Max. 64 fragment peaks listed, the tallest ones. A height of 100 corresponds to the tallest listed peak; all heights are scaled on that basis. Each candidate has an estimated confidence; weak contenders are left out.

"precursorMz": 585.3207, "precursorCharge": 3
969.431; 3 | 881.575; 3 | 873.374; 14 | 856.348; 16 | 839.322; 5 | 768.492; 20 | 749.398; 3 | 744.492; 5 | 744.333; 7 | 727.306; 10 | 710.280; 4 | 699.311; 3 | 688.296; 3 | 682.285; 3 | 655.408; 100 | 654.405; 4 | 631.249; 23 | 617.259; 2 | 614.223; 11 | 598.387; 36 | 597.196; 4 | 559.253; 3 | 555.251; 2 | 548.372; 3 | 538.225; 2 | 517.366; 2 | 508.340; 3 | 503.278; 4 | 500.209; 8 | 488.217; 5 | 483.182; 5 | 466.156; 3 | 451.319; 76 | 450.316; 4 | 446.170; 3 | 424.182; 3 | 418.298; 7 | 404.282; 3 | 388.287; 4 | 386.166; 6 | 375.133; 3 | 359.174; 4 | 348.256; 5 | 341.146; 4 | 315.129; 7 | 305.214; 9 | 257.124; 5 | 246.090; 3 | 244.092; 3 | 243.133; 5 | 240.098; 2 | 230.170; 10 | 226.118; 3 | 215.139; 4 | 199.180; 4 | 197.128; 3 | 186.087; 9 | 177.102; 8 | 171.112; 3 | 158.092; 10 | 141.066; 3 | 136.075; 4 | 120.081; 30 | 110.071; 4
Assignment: NAAENMLEILGFK(+304.21), probability 0.99
PTMs: a TMTpro tag on K13; Chemical formula: C72[13C]7H129N17[15N]2O23S; Error: -0.1 ppm; Intensity explained: 78%; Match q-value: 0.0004; Protein's organism: Mus musculus; Neutral mass: 1752.940 Da
Fragment ions:
969.431; 3 "b9-NH3" | 881.575; 3 "y5" | 873.374; 14 "b8" | 856.348; 16 "b8-NH3" | 839.322; 5 "n/a" | 768.492; 20 "y4" | 749.398; 3 "n/a" | 744.492; 5 "n/a" | 744.333; 7 "b7" | 727.306; 10 "b7-NH3" | 710.280; 4 "n/a" | 699.311; 3 "n/a" | 688.296; 3 "n/a" | 682.285; 3 "n/a" | 655.408; 100 "y3" | 654.405; 4 "n/a" | 631.249; 23 "b6" | 617.259; 2 "n/a" | 614.223; 11 "b6-NH3" | 598.387; 36 "y2" | 597.196; 4 "n/a" | 559.253; 3 "n/a" | 555.251; 2 "n/a" | 548.372; 3 "n/a" | 538.225; 2 "n/a" | 517.366; 2 "n/a" | 508.340; 3 "n/a" | 503.278; 4 "n/a" | 500.209; 8 "b5" | 488.217; 5 "internal ENML" | 483.182; 5 "b5-NH3" | 466.156; 3 "n/a" | 451.319; 76 "y1" | 450.316; 4 "n/a" | 446.170; 3 "internal AENM" | 424.182; 3 "n/a" | 418.298; 7 "n/a" | 404.282; 3 "n/a" | 388.287; 4 "n/a" | 386.166; 6 "b4" | 375.133; 3 "internal ENM" | 359.174; 4 "internal NML" | 348.256; 5 "n/a" | 341.146; 4 "n/a" | 315.129; 7 "internal AEN" | 305.214; 9 "tag ion" | 257.124; 5 "b3" | 246.090; 3 "internal NM" | 244.092; 3 "internal EN" | 243.133; 5 "internal LE" | 240.098; 2 "b3-NH3" | 230.170; 10 "n/a" | 226.118; 3 "n/a" | 215.139; 4 "internal LE-CO" | 199.180; 4 "n/a" | 197.128; 3 "n/a" | 186.087; 9 "b2" | 177.102; 8 "n/a" | 171.112; 3 "internal LG" | 158.092; 10 "a2" | 141.066; 3 "n/a" | 136.075; 4 "n/a" | 120.081; 30 "F immonium" | 110.071; 4 "n/a"

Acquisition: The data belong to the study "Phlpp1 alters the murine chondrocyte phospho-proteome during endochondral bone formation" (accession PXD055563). This one is from Mus musculus. Recorded for this sample: material: chondrocytes; extract: total protein (unenriched); fraction: 10. Cleavage enzyme: trypsin. Analysis was carried out on Orbitrap Fusion Lumos.